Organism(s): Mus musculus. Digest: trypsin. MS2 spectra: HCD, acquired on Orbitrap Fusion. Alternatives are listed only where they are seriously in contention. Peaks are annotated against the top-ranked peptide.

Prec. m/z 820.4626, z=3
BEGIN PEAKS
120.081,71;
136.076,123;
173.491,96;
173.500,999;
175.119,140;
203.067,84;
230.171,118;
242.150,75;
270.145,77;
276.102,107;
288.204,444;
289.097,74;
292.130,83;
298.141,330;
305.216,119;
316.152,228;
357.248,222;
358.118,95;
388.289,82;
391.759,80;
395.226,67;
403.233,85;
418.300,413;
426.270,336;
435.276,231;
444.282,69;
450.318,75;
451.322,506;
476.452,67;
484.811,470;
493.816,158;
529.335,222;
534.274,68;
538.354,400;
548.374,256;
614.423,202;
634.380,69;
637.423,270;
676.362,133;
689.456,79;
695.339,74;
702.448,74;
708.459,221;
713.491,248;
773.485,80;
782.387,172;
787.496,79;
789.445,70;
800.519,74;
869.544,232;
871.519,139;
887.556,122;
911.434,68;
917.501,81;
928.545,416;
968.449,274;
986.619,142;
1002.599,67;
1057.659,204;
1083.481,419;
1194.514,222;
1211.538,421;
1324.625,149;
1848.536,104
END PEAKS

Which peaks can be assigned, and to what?
136.076 (immonium Y) | 289.097 (internal AC[+57.0215]G) | 292.130 (internal GYA) | 305.216 (whole tag) | 418.300 (b1) | 451.322 (y1) | 538.354 (y2) | 614.423 (b3) | 637.423 (y3) | 708.459 (y4) | 713.491 (b4) | 800.519 (b5) | 869.544 (b6-H2O) | 871.519 (y5) | 887.556 (b6) | 928.545 (y6) | 986.619 (b7) | 1057.659 (b8)

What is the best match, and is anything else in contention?
[+304.2071]-LPVVSSVAC[+57.0215]GASVGYAVSK[+304.2071]
Conf.: very high, 99%
Next best: none close

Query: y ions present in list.
y1, y2, y3, y4, y5 and y6.

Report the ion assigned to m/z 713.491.
That's b4 at m/z 713.491, in other words the first 4 residues (LPVV), charge 1+.

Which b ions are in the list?
b1, b3, b4, b5, b6, b7 and b8.

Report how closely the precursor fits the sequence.
-3.7 ppm, based on a calculated m/z of 820.4656.